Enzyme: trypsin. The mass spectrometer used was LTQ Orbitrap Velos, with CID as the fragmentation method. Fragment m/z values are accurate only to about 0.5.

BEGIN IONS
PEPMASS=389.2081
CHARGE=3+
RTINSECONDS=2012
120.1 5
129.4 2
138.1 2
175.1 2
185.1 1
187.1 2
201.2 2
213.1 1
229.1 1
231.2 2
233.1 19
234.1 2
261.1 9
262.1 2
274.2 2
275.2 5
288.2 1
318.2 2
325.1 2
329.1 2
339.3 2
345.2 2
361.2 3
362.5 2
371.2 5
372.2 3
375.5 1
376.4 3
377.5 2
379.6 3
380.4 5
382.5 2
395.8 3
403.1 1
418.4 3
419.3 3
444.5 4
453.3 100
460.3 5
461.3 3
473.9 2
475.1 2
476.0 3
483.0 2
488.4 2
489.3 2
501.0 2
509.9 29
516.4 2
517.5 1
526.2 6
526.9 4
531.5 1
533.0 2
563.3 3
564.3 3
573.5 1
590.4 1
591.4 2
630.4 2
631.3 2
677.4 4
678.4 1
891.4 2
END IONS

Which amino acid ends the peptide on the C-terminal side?
Lysine, symbol K.

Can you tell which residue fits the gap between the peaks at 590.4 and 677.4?
The spacing of 87.0 matches serine (S), whose residue mass is 87.0.

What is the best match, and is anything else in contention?
FLDISEADKK
Conf.: high

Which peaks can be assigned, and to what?
275.2 y2, 138.1 y2 2+, 231.2 y4 2+, 590.4 y5, 677.4 y6, 395.8 y7 2+, 453.3 y8 2+, 509.9 y9 2+, 261.1 b2, 489.3 b4, 891.4 b8, 233.1 a2, 678.4 y6 isotope

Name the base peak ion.
The ion at m/z 453.3 is y8 2+, corresponding to the last 8 residues (DISEADKK), charge 2+.

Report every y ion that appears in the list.
y2, y4, y5, y6, y7, y8 and y9.

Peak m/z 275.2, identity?
That's y2 at m/z 275.2, in other words the last 2 residues (KK), charge 1+.